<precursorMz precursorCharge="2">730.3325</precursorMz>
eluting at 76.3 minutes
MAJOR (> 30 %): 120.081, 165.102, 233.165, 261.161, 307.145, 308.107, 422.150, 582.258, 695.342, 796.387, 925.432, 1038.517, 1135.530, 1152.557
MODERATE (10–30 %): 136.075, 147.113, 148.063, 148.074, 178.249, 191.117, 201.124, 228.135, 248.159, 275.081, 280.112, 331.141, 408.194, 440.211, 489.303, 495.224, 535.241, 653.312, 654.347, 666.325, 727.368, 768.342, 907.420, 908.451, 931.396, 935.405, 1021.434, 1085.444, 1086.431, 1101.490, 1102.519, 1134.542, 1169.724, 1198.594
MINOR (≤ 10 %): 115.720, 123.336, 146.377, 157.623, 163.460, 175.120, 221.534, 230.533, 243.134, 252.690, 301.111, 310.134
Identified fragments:
y1: 147.113
y2: 307.145
y3: 408.194
y4: 495.224
y5: 582.258
y6: 695.342
y7: 796.387
y8: 925.432
y9: 1038.517
y10: 1152.557
b2: 308.107
b3: 422.150
b4: 535.241
y8-18: 907.420
y10-18: 1134.542
a2: 280.112
int IS: 201.124
int NL: 228.135
int LE: 243.134
int C(cam)N: 275.081
imm. F: 120.081
Candidate: FC(cam)NLETISSTC(cam)K
Chance of being right: 0.99
Other contenders: -
PTMs: carbamidomethylation on C2 and carbamidomethylation on C11 | Elemental formula: C60H98N16O22S2 | Theoretical neutral mass: 1458.6483 Da | Error: +1.5 ppm | Intensity explained: 56% | Bonds covered: 10 of 11 | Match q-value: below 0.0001 | Taxon: Caenorhabditis elegans | Observed mass: 1458.650 Da

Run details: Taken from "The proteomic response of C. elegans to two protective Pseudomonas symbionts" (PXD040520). Biological source: Caenorhabditis elegans. Sample details: material: whole body; genotype: wild type; treatment: Escherichia coli OP50 (control); time: 12 h post L4 (young adult); medium: peptone-free medium plates. For digestion, trypsin was used. Fragmentation by HCD; spectra measured on Orbitrap Fusion Lumos.